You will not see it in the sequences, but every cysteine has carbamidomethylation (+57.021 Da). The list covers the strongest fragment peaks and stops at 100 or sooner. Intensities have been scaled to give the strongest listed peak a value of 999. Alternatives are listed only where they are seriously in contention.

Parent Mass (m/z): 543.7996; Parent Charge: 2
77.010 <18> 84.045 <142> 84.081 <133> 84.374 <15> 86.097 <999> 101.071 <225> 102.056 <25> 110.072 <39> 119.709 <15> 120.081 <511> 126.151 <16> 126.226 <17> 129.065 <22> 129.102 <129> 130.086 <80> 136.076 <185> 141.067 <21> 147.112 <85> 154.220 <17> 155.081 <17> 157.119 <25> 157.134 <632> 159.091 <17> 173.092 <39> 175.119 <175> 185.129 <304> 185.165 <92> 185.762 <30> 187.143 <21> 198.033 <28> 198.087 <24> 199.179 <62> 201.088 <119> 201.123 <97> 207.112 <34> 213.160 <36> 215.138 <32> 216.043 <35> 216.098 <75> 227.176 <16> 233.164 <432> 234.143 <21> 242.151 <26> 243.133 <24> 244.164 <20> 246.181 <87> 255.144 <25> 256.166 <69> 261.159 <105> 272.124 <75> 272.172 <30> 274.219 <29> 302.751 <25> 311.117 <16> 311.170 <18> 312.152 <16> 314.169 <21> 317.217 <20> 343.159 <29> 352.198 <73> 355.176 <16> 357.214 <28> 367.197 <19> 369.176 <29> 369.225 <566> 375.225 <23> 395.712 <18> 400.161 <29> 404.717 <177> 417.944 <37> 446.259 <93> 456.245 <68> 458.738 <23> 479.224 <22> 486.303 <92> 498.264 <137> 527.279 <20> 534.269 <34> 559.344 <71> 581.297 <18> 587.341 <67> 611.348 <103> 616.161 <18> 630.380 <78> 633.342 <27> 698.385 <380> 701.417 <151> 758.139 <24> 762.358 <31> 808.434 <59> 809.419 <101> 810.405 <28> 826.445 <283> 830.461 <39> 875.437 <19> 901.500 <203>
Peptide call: FLQSLEPPR (99%)
Chemical formula: C50H79N13O14
Share of listed intensity explained: 54%
Order not shown by the fragments: F1-L2
Matched peaks:
84.05  immonium E-H2O
86.10  immonium L/I
101.07  immonium Q
102.06  immonium E
120.08  immonium F
175.12  y1
198.09  QS-H2O internal
201.12  SL internal
215.14  LE-CO internal
216.10  QS internal
233.16  a2
242.15  LQ internal
243.13  LE internal
255.14  y2-NH3
261.16  b2
272.17  y2
352.20  y3-NH3
369.23  y3
404.72  y7-H2O++
498.26  y4
611.35  y5
698.39  y6
808.43  y7-H2O
809.42  y7-NH3
826.45  y7
Likely interfering peptide: AIAEAALAEVK [z=2] - y1 147.11, b2 185.13, y2 246.18, b3 256.17, y3 375.23, y4 446.26, b5 456.25, b6 527.28, y5 559.34, y6 630.38, y7 701.42, y8 830.46, y9 901.50

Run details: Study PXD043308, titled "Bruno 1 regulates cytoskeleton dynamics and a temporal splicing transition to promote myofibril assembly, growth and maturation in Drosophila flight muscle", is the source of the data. The sample comes from Drosophila melanogaster. Enzyme used for proteolysis: trypsin. Spectra from Q Exactive HF, fragmentation method HCD.